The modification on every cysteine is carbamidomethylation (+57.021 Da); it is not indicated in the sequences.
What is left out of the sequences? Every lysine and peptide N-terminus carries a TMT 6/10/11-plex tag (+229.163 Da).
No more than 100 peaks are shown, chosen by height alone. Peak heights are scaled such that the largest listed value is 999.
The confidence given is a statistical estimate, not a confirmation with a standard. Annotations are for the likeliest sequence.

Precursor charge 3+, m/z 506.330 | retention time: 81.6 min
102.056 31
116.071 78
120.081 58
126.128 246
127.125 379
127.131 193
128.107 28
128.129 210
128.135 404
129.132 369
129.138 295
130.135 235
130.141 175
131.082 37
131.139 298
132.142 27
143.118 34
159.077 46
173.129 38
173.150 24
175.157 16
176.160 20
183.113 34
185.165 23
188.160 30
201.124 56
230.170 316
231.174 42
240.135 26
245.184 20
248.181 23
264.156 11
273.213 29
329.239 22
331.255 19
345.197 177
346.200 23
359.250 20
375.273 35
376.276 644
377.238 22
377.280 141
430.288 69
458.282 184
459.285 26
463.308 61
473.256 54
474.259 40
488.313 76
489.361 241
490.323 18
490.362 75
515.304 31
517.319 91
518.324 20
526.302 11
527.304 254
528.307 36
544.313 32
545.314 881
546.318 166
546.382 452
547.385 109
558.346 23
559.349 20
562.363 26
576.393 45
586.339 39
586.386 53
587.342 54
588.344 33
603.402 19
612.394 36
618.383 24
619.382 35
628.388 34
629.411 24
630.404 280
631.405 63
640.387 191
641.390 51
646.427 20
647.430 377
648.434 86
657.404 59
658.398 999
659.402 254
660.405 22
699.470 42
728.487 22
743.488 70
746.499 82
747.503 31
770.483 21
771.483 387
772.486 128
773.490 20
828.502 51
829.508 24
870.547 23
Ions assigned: 376.276: y1, 489.361: y2, 245.184: y2^2, 546.382: y3, 647.430: y4, 746.499: y5, 345.197: b1, 458.282: b2, 545.314: b3, 658.398: b4, 771.483: b5, 870.547: b6, 359.250: y1-NH3, 630.404: y4-NH3, 728.487: y5-H2O, 527.304: b3-H2O, 640.387: b4-H2O, 517.319: a3, 743.488: a5, 131.082: TG-CO internal, 159.077: TG internal, 173.129: LS-CO internal, 183.113: LS-H2O internal, 201.124: LS internal, 230.170: intact tag, 126.128: tag reporter, 127.125: tag reporter, 127.131: tag reporter, 128.129: tag reporter, 128.135: tag reporter, 129.132: tag reporter, 129.138: tag reporter, 130.135: tag reporter, 130.141: tag reporter, 131.139: tag reporter, 132.142: tag reporter M+1, 231.174: intact tag M+1, 346.200: b1 M+1, 377.280: y1 M+1, 459.285: b2 M+1, 490.362: y2 M+1, 518.324: a3 M+1, 528.307: b3-H2O M+1, 546.318: b3 M+1, 547.385: y3 M+1, 631.405: y4-NH3 M+1, 641.390: b4-H2O M+1, 648.434: y4 M+1, 659.402: b4 M+1, 660.405: b4 M+2, 747.503: y5 M+1, 772.486: b5 M+1, 773.490: b5 M+2
Peptide: DLSLIVTGLK (very high)
Modified residues: only the fixed ones; Matched intensity: 86%; Cleavages seen: 9 of 9; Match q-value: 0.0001; Protein match: Titin (Ttn, A2ASS6); Position in protein: 20644-20653; Organism: Mus musculus; Precursor neutral mass: 1515.968 Da; Order taken from the database: none

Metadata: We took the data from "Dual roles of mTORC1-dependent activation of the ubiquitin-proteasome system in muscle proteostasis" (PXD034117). The specimen is from Mus musculus. Conditions of this sample: material: skeletal muscle. Proteolytic enzyme: trypsin. Measurements were performed with Q Exactive HF as the instrument.